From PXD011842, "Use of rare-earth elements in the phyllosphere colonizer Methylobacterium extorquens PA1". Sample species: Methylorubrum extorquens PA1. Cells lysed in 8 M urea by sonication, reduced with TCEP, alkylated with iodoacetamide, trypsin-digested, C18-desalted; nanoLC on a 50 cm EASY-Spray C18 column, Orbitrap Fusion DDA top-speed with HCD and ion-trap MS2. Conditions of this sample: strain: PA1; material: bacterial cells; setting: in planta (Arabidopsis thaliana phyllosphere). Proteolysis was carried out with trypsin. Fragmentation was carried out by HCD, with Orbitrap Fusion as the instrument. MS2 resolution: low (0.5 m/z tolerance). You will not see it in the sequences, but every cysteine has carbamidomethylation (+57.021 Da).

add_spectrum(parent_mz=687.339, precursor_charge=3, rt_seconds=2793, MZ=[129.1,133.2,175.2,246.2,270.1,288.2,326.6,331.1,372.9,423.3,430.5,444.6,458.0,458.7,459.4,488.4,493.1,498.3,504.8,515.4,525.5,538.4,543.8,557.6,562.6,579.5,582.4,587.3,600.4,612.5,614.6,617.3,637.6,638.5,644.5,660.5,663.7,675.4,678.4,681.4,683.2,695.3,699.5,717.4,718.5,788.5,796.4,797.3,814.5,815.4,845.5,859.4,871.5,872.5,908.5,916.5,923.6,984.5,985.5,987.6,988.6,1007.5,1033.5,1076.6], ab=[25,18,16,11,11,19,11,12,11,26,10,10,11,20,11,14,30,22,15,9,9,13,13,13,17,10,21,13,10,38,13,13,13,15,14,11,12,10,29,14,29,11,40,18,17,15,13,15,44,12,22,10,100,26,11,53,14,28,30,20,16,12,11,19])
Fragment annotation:
129.1: a1
175.2: y1
288.2: y2 or b2
331.1: a3 or b6++
423.3: b9++
458.7: b10++
488.4: b4
493.1: y10++
498.3: y4
538.4: y5-NH3
612.5: y6
660.5: b6
699.5: y7
717.4: b7
788.5: b8
814.5: y8
815.4: y8 M+1
845.5: b9
871.5: y9
872.5: y9 M+1
916.5: b10
1076.6: b11
Plausible peptides:
1. RMAETAGAGACLGDSGGPILR - very high
PTMs: only the fixed ones; Elemental formula: C83H142N28O29S2; Share of listed intensity explained: 50%; Backbone bonds with an ion: 13 of 20; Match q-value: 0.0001